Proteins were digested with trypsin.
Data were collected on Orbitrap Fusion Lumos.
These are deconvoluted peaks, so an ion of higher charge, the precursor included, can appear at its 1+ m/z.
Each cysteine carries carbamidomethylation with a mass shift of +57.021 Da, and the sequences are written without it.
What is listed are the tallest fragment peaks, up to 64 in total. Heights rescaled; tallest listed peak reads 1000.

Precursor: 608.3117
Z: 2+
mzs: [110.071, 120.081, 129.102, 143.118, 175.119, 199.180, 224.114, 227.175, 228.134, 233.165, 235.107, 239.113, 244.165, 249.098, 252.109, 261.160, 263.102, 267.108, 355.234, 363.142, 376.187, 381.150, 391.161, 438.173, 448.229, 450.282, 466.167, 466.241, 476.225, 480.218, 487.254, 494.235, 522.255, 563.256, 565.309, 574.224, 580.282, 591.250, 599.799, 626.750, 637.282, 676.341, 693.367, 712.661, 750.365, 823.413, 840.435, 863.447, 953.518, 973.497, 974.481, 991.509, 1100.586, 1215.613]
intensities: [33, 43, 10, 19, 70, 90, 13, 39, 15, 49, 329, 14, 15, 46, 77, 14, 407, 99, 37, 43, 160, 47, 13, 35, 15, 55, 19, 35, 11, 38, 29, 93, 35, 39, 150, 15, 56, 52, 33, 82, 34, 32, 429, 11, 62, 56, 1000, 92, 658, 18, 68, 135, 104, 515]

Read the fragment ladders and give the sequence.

The precursor has m/z 608.3117 and charge 2+, which gives a neutral mass of 1214.609 Da.

We read the y series from the C-terminus, starting from water plus a proton (19.018):
y1 175.119: +156.101 = R
y3 450.282: +275.163 = tentatively F + K, order unknown
y4 565.309: +115.027 = D
y5 693.367: +128.058 = Q
y6 840.435: +147.068 = F
y7 953.518: +113.083 = L/I
y8 1100.586: +147.068 = F
Whole peptide (MH+) minus the last y ion: 115.03 = D

b ions, from the N-terminus, starting at a proton (1.007):
b2 263.102: +262.095 = tentatively D + F, or M + M, order unknown
b3 376.187: +113.085 = L/I

So far the sequence reads DFLFQD[275.163 Da]R, with masses in place of the unread parts. I and L are not distinguished.

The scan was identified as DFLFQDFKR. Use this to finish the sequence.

Gap 275.163 -> FK (275.163)
The whole peptide comes to 1214.608 Da, against 1214.609 measured.

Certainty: firm
Identified fragments: {"y6": 840.435, "y7": 953.518, "prec": 1215.613, "y5": 693.367, "b2": 263.102, "a2": 235.107, "b3": 376.187, "y4": 565.309, "y8": 1100.586, "y1": 175.119, "y6-NH3": 823.413, "y3": 450.282, "int FL-CO": 233.165, "Imm-F": 120.081, "prec-NH3++": 599.799, "y5-NH3": 676.341, "int FL": 261.160, "int FQD": 391.161}